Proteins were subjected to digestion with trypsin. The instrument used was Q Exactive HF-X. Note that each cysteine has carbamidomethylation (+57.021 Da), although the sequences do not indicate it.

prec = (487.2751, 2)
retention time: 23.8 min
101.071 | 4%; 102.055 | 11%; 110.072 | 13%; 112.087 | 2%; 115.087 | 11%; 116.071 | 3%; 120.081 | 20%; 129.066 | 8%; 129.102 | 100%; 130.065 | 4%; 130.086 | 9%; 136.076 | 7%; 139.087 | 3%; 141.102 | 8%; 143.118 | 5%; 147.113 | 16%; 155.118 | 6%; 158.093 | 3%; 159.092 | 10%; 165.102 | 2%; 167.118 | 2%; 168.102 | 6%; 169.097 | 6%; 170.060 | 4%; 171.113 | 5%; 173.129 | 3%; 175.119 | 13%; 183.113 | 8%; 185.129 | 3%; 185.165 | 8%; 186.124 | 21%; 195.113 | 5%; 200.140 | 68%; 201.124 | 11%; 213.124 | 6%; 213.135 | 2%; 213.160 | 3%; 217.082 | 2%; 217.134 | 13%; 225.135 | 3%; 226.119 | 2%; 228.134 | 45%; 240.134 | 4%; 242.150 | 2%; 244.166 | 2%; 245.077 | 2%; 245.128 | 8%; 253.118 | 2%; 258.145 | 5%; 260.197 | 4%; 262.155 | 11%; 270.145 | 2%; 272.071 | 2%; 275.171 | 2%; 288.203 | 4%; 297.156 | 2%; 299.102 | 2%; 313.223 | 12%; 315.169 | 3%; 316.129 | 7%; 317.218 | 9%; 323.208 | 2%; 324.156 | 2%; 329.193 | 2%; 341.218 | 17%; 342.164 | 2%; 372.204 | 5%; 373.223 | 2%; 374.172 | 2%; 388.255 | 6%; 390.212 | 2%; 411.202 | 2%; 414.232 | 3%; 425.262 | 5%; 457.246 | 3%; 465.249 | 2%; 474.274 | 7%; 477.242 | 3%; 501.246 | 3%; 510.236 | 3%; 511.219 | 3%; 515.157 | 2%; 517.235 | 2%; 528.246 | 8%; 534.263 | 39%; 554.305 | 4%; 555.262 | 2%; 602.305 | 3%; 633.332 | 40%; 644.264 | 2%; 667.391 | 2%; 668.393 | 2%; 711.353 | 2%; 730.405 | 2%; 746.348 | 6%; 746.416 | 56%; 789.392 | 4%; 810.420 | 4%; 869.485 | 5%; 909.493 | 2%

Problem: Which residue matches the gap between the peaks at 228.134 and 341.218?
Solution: Spacing 113.084 -> leucine or isoleucine (L/I), residue mass 113.084.

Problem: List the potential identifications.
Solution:
1) NILVGSAGSR, probability 99%

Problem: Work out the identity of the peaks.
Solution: 112.087 immonium R-NH3 | 158.093 y(1)-NH3 | 175.119 y(1) | 200.140 a(2) | 228.134 b(2) | 245.128 y(2)-NH3 | 313.223 a(3) | 315.169 VGSA internal | 323.208 b(3)-H2O | 341.218 b(3) | 390.212 y(4) | 477.242 y(5) | 517.235 y(6)-NH3 | 534.263 y(6) | 633.332 y(7) | 746.416 y(8)

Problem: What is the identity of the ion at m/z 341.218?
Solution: The ion observed at m/z 341.218 is b(3). It represents the first 3 residues (NIL), charge 1+.

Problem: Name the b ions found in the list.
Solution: b2 and b3.